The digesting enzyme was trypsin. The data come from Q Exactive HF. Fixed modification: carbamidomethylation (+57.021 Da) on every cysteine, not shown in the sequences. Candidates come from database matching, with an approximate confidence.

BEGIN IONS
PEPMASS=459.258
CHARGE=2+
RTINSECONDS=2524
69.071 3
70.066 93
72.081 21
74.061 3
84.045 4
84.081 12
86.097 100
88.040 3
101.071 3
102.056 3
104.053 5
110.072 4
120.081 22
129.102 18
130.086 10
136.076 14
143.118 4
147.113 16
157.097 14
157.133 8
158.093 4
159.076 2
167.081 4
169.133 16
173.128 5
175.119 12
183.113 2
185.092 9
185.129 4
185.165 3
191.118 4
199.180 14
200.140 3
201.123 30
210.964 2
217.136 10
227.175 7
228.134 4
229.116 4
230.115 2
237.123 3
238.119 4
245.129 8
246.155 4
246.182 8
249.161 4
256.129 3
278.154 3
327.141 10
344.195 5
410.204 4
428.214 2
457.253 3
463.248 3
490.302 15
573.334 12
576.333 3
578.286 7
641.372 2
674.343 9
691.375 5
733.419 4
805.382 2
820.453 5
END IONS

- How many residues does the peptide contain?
  Number of residues: 9.

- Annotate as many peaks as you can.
  m/z 70.066: P immonium
m/z 120.081: F immonium
m/z 72.081: V immonium
m/z 129.102: y1-18
m/z 147.113: y1
m/z 490.302: y4
m/z 157.097: a2
m/z 84.081: K-17 immonium
m/z 573.334: y5-18
m/z 130.086: y1-17
m/z 185.092: b2
m/z 246.182: y2
m/z 344.195: internal PFV
m/z 820.453: y8
m/z 228.134: a3
m/z 167.081: b2-18
m/z 410.204: b5-18
m/z 238.119: b3-18
m/z 733.419: y7
m/z 74.061: T immonium
m/z 256.129: b3
m/z 230.115: internal SAA
m/z 428.214: b5

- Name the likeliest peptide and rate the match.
  PSAATPFVK (firm)

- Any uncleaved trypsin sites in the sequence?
  The peptide contains none.

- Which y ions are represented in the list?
  y1, y2, y4, y7 and y8.

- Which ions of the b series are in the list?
  b2, b3 and b5.

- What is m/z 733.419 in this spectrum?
  Ion y7 is the peak at m/z 733.419: the last 7 residues (AATPFVK), charge 1+.